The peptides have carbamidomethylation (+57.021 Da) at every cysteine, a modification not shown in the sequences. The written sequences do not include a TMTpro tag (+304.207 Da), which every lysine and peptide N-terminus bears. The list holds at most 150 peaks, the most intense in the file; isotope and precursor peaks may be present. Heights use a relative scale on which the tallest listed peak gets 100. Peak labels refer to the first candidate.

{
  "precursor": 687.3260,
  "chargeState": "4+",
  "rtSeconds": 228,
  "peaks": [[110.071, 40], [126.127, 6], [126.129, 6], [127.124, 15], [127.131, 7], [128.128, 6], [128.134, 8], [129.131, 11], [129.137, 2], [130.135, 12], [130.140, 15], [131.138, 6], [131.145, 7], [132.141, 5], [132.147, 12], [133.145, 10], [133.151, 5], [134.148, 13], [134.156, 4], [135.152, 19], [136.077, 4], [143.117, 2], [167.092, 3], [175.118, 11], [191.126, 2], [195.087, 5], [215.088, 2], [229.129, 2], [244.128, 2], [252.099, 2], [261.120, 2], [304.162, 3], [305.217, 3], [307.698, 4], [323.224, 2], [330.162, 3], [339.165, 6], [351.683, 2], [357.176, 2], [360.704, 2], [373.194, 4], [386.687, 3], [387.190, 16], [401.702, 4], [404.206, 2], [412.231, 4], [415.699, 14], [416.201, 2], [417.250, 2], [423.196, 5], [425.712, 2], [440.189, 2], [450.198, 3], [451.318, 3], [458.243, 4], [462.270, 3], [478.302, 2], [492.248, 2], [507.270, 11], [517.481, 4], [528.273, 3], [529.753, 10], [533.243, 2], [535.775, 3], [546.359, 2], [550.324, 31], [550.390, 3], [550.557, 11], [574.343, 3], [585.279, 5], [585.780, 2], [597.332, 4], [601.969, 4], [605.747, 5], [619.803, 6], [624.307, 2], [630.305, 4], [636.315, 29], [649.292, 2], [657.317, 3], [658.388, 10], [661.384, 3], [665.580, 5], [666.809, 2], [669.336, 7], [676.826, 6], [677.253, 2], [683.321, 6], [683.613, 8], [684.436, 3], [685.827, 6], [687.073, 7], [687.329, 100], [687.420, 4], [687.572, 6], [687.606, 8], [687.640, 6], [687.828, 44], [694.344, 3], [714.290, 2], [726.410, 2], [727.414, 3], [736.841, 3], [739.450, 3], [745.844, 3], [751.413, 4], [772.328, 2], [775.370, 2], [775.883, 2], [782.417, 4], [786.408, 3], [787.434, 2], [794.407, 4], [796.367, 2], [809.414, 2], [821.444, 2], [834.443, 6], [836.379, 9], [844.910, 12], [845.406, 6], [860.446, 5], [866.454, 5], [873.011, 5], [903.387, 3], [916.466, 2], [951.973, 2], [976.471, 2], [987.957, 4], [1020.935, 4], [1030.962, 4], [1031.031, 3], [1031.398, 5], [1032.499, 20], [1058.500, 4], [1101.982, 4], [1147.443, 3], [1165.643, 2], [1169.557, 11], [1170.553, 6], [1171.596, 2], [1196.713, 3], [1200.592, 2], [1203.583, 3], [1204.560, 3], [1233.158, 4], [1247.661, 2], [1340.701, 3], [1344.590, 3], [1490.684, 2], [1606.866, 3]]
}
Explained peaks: 110.071 -> imm H, 126.127 -> reporter ion, 126.129 -> reporter ion, 127.124 -> reporter ion, 127.131 -> reporter ion, 128.128 -> reporter ion, 128.134 -> reporter ion, 129.131 -> reporter ion, 129.137 -> reporter ion, 130.135 -> reporter ion, 130.140 -> reporter ion, 131.138 -> reporter ion, 131.145 -> reporter ion, 132.141 -> reporter ion, 132.147 -> reporter ion, 133.145 -> reporter ion, 133.151 -> reporter ion, 134.148 -> reporter ion, 134.156 -> reporter ion, 135.152 -> reporter ion, 136.077 -> imm Y, 167.092 -> internal-HG-CO, 175.118 -> y1, 195.087 -> internal-HG, 304.162 -> y2, 357.176 -> internal-DLQ, 387.190 -> b4 2+, 415.699 -> b5 2+, 416.201 -> b5 2+ isotope, 417.250 -> y3, 423.196 -> internal-HGID, 507.270 -> b2, 528.273 -> y4-NH3, 529.753 -> b7 2+, 585.279 -> y10 2+, 585.780 -> y10 2+ isotope, 619.803 -> b9-H2O 2+, 636.315 -> b3, 657.317 -> b10 2+, 658.388 -> y5, 666.809 -> y11 2+, 687.329 -> precursor 4+, 736.841 -> y13-H2O 2+, 745.844 -> y13 2+, 796.367 -> y14 2+, 836.379 -> y15-NH3 2+, 844.910 -> y15 2+, 845.406 -> y15 2+ isotope, 860.446 -> y7, 1032.499 -> y9, 1058.500 -> b7, 1169.557 -> y10, 1170.553 -> y10 isotope, 1490.684 -> y13
Leading candidate: SDEHGIDPTGTYHGDSDLQLER
Posterior probability: 99%
Formula: C109[13C]7H177N31[15N]2O44
Mass error: -2.0 ppm
Bond coverage: 16 of 21
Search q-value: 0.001
Peptide ends: one end was not made by the enzyme
Order not fixed by the main ion series: S1-D2, I6-D7, G14-D15, S16-D17, L18-Q19

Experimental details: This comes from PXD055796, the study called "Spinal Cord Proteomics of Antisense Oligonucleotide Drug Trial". The sample under study is from Homo sapiens. Recorded for this sample: run type: fraction series; material: spinal cord tissue; extract: high-pH reversed-phase peptide fraction; fraction: 28. Protease for the digest: trypsin. Acquisition: HCD on Orbitrap Astral.